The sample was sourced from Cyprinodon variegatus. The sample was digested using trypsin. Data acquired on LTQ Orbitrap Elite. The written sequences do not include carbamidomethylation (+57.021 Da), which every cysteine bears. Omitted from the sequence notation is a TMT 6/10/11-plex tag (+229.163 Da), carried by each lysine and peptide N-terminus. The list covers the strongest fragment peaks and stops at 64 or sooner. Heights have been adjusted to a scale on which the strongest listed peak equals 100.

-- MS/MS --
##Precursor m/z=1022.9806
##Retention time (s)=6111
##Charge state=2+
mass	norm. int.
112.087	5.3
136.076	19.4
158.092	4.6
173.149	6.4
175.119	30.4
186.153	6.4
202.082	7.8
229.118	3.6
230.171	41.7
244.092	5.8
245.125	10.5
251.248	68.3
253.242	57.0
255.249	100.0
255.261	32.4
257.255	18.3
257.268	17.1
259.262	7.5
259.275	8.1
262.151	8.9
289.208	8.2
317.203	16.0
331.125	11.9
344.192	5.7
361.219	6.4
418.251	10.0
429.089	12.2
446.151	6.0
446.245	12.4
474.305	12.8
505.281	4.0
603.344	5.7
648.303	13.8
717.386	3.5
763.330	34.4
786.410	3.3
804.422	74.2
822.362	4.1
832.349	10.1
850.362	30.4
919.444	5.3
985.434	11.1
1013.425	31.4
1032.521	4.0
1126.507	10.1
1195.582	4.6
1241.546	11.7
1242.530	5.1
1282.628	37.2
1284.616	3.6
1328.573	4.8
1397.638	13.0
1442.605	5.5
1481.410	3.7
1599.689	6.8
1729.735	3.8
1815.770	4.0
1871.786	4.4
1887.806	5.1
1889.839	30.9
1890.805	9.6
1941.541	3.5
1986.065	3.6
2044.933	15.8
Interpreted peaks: 112.087 -> immonium R-NH3 | 136.076 -> immonium Y | 158.092 -> y1-NH3 | 175.119 -> y1 | 202.082 -> int(SN) | 229.118 -> int(LD) | 230.171 -> tag ion | 244.092 -> int(NE) | 245.125 -> y2-NH3 | 262.151 -> y2 | 289.208 -> a1 | 317.203 -> b1 | 331.125 -> int(SNE) | 344.192 -> y3-NH3 | 361.219 -> y3 | 418.251 -> a2 | 446.151 -> int(DSNE) | 446.245 -> b2 | 474.305 -> y4 | 505.281 -> a3 | 603.344 -> y5 | 648.303 -> b4 | 717.386 -> y6 | 763.330 -> b5 | 786.410 -> y7-H2O | 804.422 -> y7 | 822.362 -> a6 | 832.349 -> b6-H2O | 850.362 -> b6 | 919.444 -> y8 | 985.434 -> a7 | 1013.425 -> b7 | 1032.521 -> y9 | 1126.507 -> b8 | 1195.582 -> y10 | 1241.546 -> b9 | 1282.628 -> y11 | 1328.573 -> b10 | 1397.638 -> y12 | 1442.605 -> b11 | 1599.689 -> y14
Shortlist:
- SESDDSYLDSNEIVSR (very strong, 99%)
Elemental formula: C81[13C]4H134N21[15N]O36 | Precursor mass error: +1.5 ppm | Protein: Complement C3-like (A0A3Q2EAS2) | Position in protein: 740-755 | Organism: Cyprinodon variegatus | Stretches of unproven order: S3-D4